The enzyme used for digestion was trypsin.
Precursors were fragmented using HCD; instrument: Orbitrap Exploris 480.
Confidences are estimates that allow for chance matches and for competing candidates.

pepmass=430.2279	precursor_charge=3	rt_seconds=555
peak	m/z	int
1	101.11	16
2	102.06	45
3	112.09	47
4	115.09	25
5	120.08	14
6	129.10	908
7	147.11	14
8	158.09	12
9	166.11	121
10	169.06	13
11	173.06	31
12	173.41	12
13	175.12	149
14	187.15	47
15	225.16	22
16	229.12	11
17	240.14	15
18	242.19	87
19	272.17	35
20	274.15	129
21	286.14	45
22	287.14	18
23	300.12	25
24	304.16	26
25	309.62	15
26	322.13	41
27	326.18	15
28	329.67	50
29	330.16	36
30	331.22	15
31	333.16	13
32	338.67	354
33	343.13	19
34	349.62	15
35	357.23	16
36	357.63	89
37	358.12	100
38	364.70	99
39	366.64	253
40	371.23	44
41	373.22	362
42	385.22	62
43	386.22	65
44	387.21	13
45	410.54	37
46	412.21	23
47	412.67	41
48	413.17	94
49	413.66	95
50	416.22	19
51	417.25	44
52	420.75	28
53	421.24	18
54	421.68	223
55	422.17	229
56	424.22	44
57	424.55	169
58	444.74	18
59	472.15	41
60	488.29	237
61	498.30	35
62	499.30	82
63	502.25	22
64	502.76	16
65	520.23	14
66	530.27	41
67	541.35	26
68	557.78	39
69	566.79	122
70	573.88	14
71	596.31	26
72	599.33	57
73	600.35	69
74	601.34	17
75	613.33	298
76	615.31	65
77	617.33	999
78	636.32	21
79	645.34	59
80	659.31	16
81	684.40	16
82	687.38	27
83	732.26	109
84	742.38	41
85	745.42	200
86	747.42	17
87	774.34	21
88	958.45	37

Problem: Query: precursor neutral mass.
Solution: First m/z − 1.00728, then × 3: 1287.662 Da.

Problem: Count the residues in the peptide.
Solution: 10 residues long.

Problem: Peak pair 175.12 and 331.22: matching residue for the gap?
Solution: Observed 156.10, residue mass 156.10, matched to arginine (R).

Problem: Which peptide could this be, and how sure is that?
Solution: {"REVLDESERR": 0.99}

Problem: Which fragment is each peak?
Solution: 175.12 is y1 +R; 331.22 is y2 +R; 166.11 is y2^2+; 274.15 is y4^2+ +SE; 338.67 is y5^2+ +E; 566.79 is y9^2+; 385.22 is b3 +REV; 498.30 is b4 +L; 613.33 is b5 +D; 742.38 is b6 +E; 958.45 is b8 +SE; 557.78 is b9^2+ +R; 158.09 is y1-NH3; 530.27 is y4-NH3; 659.31 is y5-NH3; 329.67 is y5-H2O^2+; 330.16 is y5-NH3^2+; 774.34 is y6-NH3; 596.31 is b5-NH3; 357.23 is a3; 424.22 is precursor-H2O^3+; 424.55 is precursor-NH3^3+; 102.06 is imm(E); 112.09 is imm(R-NH3)

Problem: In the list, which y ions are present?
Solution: y1, y2, y4, y5 and y9.

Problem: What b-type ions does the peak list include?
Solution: b3, b4, b5, b6, b8 and b9.

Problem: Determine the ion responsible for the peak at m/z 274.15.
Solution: m/z 274.15 is identified as y4^2+, representing the last 4 residues (SERR), charge 2+.